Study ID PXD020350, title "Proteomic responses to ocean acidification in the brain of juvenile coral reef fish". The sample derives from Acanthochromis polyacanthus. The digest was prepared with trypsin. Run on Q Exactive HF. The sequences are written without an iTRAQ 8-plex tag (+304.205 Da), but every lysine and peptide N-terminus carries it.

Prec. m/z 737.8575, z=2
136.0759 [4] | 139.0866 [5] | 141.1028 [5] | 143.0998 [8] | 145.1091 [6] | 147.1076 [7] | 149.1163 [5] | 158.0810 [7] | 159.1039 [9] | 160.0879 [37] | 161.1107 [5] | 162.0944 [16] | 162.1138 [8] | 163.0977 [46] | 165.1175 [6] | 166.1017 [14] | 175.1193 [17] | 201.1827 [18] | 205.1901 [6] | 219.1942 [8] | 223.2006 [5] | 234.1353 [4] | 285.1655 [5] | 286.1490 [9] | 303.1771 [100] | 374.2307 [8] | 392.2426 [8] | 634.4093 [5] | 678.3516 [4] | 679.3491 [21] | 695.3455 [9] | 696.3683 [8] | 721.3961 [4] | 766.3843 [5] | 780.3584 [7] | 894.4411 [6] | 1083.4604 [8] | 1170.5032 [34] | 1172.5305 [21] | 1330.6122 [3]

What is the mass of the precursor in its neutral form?
1473.700 Da, the result of (m/z minus 1.00728) times 2.

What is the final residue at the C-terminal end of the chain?
That is arginine (R).

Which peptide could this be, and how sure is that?
SSSEAQYDQR - 0.99

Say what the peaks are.
imm. Y 136.0759 | y1+ 175.1193 | y2-H2O+ 285.1655 | y2-NH3+ 286.1490 | y2+ 303.1771 | b1+ 392.2426 | b4+ 695.3455 | b5+ 766.3843 | y6+ 780.3584 | b6+ 894.4411 | y9+ 1083.4604 | b8+ 1172.5305

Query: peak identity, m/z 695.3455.
Peak m/z 695.3455 -> b4+: the first 4 residues (SSSE), charge 1+.

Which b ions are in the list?
b1, b4, b5, b6 and b8.

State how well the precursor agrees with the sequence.
theoretical_mz=737.8574; error=+0.1 ppm.

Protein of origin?
SNW domain-containing protein 1 (A0A3Q1FWG9), residues 403 to 412.